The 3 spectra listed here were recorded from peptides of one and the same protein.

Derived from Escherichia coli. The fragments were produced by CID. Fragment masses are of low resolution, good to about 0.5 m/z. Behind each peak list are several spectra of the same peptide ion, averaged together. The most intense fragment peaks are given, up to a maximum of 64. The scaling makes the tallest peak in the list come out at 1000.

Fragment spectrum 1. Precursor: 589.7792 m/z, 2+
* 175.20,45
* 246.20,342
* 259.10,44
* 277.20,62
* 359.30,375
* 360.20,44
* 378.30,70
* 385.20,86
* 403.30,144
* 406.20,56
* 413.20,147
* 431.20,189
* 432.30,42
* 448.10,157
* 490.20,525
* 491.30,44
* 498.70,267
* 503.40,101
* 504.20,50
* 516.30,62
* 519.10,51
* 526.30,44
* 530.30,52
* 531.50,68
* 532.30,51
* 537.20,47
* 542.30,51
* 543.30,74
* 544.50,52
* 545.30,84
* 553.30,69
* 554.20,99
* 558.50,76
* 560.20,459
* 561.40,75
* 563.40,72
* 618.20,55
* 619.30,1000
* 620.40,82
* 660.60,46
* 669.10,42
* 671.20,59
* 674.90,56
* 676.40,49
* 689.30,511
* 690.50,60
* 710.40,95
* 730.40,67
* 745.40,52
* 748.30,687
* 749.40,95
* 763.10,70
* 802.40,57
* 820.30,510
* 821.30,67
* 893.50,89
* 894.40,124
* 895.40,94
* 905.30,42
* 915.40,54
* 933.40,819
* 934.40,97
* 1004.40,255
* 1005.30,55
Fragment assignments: 175.20 is y1 | 246.20 is y2 | 359.30 is y3 | 360.20 is y3 M+1 | 403.30 is a4 | 413.20 is b4-H2O | 431.20 is b4 | 432.30 is b4 M+1 | 448.10 is y7++ | 490.20 is y4 | 491.30 is y4 M+1 | 498.70 is y8++ | 542.30 is b5-H2O | 560.20 is b5 | 619.30 is y5 | 620.40 is y5 M+1 | 671.20 is b6-H2O | 689.30 is b6 | 730.40 is y6-H2O | 748.30 is y6 | 749.40 is y6 M+1 | 802.40 is b7-H2O | 820.30 is b7 | 821.30 is b7 M+1 | 895.40 is y7 | 915.40 is b8-H2O | 933.40 is b8 | 934.40 is b8 M+1 | 1004.40 is b9 | 1005.30 is b9 M+1
Match: Q(-17.03)ATFEEMIAR (99%)

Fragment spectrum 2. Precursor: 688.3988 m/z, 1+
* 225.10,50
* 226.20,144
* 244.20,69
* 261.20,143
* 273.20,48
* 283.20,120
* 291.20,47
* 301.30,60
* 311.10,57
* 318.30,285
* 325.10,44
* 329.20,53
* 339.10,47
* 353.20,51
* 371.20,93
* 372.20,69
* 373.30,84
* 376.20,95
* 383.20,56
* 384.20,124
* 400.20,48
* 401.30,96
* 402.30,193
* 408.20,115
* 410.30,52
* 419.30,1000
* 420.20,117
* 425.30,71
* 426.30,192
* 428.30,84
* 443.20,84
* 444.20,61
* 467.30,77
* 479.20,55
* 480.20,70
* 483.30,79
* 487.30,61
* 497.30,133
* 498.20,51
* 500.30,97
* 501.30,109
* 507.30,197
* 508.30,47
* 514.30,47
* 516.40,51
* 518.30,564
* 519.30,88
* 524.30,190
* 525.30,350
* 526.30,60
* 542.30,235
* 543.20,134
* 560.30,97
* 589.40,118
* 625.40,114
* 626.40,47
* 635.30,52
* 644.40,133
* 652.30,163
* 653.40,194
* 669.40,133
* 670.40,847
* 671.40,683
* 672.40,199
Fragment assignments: 261.20 is y2 | 318.30 is y3 | 371.20 is b4 | 401.30 is y4-H2O | 419.30 is y4 | 420.20 is y4 M+1 | 428.30 is b5 | 500.30 is y5-H2O | 518.30 is y5 | 519.30 is y5 M+1 | 524.30 is b6-H2O | 525.30 is b6-NH3 | 526.30 is b6-NH3 M+1 | 542.30 is b6 | 589.40 is y6 | 670.40 is prec-H2O
Match: VAVTGNK (99%)

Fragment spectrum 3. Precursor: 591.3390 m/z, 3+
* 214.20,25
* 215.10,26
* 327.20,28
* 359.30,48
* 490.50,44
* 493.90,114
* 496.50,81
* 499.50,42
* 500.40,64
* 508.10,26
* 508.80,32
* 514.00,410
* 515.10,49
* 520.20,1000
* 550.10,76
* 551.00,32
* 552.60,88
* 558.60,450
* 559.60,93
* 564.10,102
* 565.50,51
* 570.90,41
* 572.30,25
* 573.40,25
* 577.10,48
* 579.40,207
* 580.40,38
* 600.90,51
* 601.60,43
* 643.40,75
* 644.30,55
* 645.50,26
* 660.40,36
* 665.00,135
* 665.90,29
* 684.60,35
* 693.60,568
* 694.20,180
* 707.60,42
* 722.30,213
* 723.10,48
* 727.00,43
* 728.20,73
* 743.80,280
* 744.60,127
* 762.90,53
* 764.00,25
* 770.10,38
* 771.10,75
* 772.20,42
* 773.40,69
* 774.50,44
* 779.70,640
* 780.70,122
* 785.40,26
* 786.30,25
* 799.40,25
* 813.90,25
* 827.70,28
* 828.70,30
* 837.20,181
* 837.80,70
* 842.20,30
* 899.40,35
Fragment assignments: 215.10 is b2 | 359.30 is y3 | 493.90 is y9++ | 496.50 is y14+++ | 520.20 is y15+++ | 558.60 is y16+++ | 600.90 is y11++ | 660.40 is y6 | 665.00 is y12++ | 693.60 is y13++ | 743.80 is y14++ | 773.40 is y7 | 774.50 is y7 M+1 | 779.70 is y15++ | 837.20 is y16++
Match: VDATGKTLGRLATELAR (99%)

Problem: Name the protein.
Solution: Large ribosomal subunit protein uL13 (rplM, P0AA10).

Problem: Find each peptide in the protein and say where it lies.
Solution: VDATGKTLGRLATELAR (18-34), VAVTGNK (62-68), QATFEEMIAR (86-95).

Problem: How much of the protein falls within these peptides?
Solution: 24%, that is 34 of 142 residues.